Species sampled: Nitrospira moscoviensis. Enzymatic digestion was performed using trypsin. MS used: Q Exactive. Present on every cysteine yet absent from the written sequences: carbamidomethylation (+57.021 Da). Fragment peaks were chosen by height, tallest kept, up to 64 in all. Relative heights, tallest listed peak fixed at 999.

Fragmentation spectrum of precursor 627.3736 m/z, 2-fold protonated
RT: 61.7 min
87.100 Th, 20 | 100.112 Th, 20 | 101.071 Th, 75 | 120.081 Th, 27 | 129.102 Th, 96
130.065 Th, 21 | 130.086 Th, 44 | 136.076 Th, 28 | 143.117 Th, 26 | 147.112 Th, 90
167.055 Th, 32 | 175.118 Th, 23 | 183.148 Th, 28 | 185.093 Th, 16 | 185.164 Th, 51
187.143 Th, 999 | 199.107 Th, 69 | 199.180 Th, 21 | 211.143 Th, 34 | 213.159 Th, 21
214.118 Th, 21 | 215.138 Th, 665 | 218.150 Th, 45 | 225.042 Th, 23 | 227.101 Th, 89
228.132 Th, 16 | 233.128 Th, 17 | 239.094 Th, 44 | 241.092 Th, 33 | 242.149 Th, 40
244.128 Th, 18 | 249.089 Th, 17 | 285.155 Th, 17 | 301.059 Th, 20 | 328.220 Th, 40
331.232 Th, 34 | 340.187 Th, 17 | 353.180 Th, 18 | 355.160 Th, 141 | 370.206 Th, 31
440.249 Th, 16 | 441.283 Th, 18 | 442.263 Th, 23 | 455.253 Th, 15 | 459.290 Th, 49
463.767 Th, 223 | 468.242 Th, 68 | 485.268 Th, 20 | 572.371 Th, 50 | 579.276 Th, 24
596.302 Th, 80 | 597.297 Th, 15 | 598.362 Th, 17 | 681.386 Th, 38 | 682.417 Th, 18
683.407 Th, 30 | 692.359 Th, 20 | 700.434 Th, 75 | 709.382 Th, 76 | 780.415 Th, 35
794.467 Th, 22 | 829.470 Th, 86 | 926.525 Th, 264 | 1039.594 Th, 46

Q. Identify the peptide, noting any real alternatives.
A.
  TILPEQLQLAK: almost certain, 99%

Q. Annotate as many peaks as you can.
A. imm Q at 101.071 | y1-H2O at 129.102 | y1-NH3 at 130.086 | y1 at 147.112 | int LP-CO at 183.148 | a2 at 187.143 | int PE-CO at 199.107 | int LP at 211.143 | b2 at 215.138 | y2 at 218.150 | int PE at 227.101 | int QL at 242.149 | b3 at 328.220 | y3 at 331.232 | int LPE at 340.187 | int PEQ at 355.160 | int QLQ at 370.206 | y4-H2O at 441.283 | y4-NH3 at 442.263 | y8-NH3++ at 455.253 | y4 at 459.290 | y8++ at 463.767 | int LPEQ at 468.242 | y5 at 572.371 | int PEQLQ at 596.302 | y6-NH3 at 683.407 | y6 at 700.434 | int PEQLQL at 709.382 | y7 at 829.470 | y8 at 926.525 | y9 at 1039.594

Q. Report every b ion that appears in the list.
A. b2 and b3.

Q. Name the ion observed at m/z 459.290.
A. The signal at m/z 459.290 corresponds to y4, namely the last 4 residues (QLAK), charge 1+.

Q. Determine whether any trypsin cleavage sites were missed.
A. Zero missed sites.